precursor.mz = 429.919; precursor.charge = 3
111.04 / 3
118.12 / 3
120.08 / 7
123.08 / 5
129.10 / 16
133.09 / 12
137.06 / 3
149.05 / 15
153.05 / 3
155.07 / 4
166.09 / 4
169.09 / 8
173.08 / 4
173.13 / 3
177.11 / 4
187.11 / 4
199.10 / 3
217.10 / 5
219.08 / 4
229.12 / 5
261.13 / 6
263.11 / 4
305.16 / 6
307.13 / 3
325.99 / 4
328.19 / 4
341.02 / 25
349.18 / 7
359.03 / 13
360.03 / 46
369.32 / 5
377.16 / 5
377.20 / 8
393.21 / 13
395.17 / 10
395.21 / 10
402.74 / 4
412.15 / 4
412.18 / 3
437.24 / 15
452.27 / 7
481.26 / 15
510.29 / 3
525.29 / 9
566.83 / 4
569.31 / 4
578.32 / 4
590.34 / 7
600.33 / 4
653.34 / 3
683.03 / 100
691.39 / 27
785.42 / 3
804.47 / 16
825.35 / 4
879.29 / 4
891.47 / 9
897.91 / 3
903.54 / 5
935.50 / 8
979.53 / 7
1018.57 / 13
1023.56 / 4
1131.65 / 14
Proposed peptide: GVIDVITKTWR
Certainty: 99%
Mods: none
Formula: C59H98N16O16
Calculated monoisotopic mass: 1286.7347 Da
Matched intensity: 19%
Bonds covered: 6 of 10
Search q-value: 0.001
Organism: Homo sapiens
Precursor neutral mass: 1286.735 Da
Annotation:
| m/z | ion |
|---|---|
| 129.10 | a2 |
| 402.74 | y6(2+) |
| 452.27 | y7(2+) |
| 590.34 | y4 |
| 691.39 | y5 |
| 804.47 | y6 |
| 903.54 | y7 |
| 1018.57 | y8 |
| 1131.65 | y9 |

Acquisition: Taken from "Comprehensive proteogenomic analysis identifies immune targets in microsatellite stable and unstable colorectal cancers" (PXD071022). The sample comes from Homo sapiens. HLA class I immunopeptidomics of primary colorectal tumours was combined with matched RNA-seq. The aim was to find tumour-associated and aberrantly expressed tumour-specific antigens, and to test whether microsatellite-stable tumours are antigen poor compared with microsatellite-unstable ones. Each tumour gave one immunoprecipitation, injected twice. Data were acquired on peptides that had not been treated with a protease. The data come from Orbitrap Ascend.